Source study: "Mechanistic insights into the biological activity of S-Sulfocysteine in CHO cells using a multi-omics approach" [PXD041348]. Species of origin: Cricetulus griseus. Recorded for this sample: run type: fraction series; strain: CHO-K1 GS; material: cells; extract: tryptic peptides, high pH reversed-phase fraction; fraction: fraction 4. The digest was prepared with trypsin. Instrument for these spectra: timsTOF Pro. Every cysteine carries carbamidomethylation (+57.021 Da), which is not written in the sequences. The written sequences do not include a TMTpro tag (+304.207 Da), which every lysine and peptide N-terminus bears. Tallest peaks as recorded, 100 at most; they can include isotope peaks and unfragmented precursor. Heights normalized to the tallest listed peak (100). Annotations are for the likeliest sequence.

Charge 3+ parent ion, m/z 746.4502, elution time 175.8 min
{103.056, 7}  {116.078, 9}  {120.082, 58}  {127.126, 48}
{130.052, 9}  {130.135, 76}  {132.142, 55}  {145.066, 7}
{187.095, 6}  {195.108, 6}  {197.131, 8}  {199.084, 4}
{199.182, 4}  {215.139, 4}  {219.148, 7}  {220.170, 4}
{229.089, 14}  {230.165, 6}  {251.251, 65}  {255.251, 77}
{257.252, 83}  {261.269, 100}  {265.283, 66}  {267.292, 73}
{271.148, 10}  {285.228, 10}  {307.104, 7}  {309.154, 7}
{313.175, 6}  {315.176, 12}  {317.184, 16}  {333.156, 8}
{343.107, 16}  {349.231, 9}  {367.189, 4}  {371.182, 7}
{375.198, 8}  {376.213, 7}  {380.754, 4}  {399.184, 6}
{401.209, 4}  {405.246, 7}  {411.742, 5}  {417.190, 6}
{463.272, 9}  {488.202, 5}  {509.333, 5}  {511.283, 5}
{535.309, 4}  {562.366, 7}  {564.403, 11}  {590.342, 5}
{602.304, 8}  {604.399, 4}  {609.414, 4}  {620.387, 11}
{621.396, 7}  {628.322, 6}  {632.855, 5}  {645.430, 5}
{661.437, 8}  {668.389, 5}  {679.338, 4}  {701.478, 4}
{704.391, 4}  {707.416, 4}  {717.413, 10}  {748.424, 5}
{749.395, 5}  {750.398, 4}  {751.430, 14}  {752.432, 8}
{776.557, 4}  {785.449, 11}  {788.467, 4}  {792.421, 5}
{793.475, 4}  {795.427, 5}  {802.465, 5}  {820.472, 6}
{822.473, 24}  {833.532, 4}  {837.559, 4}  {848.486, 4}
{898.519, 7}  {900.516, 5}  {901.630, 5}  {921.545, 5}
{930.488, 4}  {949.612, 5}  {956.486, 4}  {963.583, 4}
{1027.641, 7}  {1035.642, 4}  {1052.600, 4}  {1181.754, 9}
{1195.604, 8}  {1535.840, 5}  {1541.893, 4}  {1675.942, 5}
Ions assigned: 1027.641 y9, 785.449 b5, 898.519 b6 +L, 127.126 tag reporter, 130.135 tag reporter, 132.142 tag reporter
Possible peptides: {"ASPPQLQALLQAVNTLLR": "55%", "PVPSSLTQAIRNFAK": "10%"}
The fragments do not clearly separate these candidates.